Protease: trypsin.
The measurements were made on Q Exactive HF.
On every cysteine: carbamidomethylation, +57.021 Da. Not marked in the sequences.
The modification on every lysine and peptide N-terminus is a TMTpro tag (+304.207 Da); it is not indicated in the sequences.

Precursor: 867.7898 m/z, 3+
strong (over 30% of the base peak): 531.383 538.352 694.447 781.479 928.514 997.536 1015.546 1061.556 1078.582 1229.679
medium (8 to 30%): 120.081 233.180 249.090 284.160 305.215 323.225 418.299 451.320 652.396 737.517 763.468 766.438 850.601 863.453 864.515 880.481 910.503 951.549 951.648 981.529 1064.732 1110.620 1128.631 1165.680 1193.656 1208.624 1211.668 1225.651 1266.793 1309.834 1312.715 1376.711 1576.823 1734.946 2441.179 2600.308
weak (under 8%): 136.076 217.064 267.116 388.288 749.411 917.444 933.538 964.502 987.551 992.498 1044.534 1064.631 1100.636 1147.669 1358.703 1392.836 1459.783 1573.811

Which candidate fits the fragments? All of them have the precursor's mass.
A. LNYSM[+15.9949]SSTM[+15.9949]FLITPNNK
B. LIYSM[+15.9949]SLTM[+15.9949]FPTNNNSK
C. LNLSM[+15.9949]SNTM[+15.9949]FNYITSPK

B fits best. b and y ions that find a matching peak: 2 for A, 17 for B and 2 for C.

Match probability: 0.99
Peak labels: 120.081: imm. F; 136.076: imm. Y; 249.090: TM[+15.9949] internal; 305.215: cleaved tag; 418.299: b1; 451.320: y1; 531.383: b2; 538.352: y2; 652.396: y3; 694.447: b3; 749.411: y4-NH3; 763.468: b4-H2O; 766.438: y4; 781.479: b4; 863.453: y5-NH3; 864.515: b5-CH4SO; 880.481: y5; 910.503: b5-H2O; 928.514: b5; 951.549: b6-CH4SO; 964.502: y6-NH3; 981.529: y6; 987.551: a6; 997.536: b6-H2O; 1015.546: b6; 1061.556: y7-NH3; 1064.631: b7-CH4SO; 1078.582: y7; 1100.636: a7; 1110.620: b7-H2O; 1128.631: b7; 1165.680: b8-CH4SO; 1208.624: y8-NH3; 1211.668: b8-H2O; 1225.651: y8; 1229.679: b8; 1312.715: b9-CH4SO; 1358.703: b9-H2O; 1376.711: b9; 1459.783: b10-CH4SO